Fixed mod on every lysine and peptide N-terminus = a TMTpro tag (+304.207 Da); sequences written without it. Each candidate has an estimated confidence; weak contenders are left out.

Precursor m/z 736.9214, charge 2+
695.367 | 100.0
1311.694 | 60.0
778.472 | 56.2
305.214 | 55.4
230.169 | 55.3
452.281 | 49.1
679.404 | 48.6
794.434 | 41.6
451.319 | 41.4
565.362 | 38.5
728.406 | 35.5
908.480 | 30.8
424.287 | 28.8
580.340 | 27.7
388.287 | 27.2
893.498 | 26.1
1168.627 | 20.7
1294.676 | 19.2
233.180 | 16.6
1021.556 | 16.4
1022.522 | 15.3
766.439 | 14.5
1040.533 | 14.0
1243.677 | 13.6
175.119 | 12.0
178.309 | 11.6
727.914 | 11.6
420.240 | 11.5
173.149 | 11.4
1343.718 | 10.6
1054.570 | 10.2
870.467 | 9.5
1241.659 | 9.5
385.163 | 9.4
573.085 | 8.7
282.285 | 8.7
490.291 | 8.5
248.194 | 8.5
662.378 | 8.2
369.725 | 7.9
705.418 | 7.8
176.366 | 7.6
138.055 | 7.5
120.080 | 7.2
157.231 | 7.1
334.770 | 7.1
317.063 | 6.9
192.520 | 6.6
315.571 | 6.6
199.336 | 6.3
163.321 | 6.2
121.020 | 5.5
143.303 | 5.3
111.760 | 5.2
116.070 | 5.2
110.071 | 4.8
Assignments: b3 (695.37); y4 (778.47); cleaved tag (305.21); b1 (452.28); y3 (679.40); b4 (794.43); y1 (451.32); y2 (565.36); precursor-17^2 (728.41); b5 (908.48); a1 (424.29); b2 (580.34); y5 (893.50); y6 (1021.56); b6 (1022.52); a4 (766.44); precursor-18^2 (727.91); y3-17 (662.38); imm F (120.08)
Sequence: FQDVNNK, probability 0.99
Modifications: only the fixed ones | Molecular formula: C53[13C]14H107N13[15N]4O19 | Monoisotopic mass: 1471.8280 Da | Precursor error: +0.2 ppm | Matched intensity: 59% | Backbone bonds with an ion: 6 of 6 | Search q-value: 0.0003 | Organism: Mus musculus | Observed mass: 1471.828 Da

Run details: Biological source: Mus musculus. Proteins were subjected to digestion with trypsin. MS instrument: Orbitrap Fusion Lumos.